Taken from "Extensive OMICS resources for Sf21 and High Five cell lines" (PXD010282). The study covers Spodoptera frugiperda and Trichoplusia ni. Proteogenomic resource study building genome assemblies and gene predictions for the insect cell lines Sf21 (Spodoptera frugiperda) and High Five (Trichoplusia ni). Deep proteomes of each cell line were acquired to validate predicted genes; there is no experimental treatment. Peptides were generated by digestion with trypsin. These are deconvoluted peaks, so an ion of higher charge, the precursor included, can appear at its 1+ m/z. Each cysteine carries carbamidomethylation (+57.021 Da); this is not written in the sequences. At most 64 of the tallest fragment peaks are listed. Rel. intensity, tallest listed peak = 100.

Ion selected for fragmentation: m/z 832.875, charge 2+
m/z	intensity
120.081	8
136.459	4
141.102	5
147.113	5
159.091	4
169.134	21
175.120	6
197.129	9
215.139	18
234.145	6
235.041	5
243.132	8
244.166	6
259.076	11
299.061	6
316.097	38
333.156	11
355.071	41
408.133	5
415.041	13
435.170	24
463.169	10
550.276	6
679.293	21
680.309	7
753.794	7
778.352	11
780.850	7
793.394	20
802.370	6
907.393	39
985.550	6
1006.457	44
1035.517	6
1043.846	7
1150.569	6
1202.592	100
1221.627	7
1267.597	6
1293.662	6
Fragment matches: 175.12 [y1]; 679.29 [y5]; 778.35 [y6]; 907.39 [y7]; 1006.46 [y8]; 1202.59 [y10]; 259.08 [b2]; 316.10 [b3]; 463.17 [b4]; 435.17 [a4]; 169.13 [internal PV-CO]; 197.13 [internal PV]; 120.08 [immonium F]
Best hit: [-17.0265]-QM[+15.9949]GFPVVEVCSEQR [firm, 99%]
Calculated monoisotopic mass: 1663.7334 Da | Intensity explained: 59% | Cleavages seen: 8 of 13 | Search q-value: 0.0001 | Species: Trichoplusia ni | Neutral mass: 1663.735 Da